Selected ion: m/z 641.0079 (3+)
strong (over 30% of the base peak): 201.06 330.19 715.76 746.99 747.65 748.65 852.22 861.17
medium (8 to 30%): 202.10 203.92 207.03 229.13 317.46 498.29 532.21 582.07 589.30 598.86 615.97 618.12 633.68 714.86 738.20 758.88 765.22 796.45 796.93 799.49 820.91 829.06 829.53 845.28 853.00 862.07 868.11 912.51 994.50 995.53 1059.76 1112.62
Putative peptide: TVEVPEAHM(ox)GPVVELLGK
How sure: 75%
Not ruled out: other, probability 25%
Measured neutral mass: 1920.002 Da
Explained peaks:
mz,ion
746.99,y14++
861.17,y16++
330.19,b3
201.06,b2
845.28,b8-H2O
203.92,y2
633.68,y12++
498.29,a5 or y14+++
589.30,y11-H2O++
796.45,y15++

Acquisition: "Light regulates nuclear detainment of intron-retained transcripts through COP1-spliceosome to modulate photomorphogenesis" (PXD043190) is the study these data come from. Material from Arabidopsis thaliana was analysed. Enzyme used for proteolysis: trypsin. Tandem mass spectra were obtained on Orbitrap Fusion by means of HCD fragmentation. The fragment scans are low resolution (about ±0.5 m/z).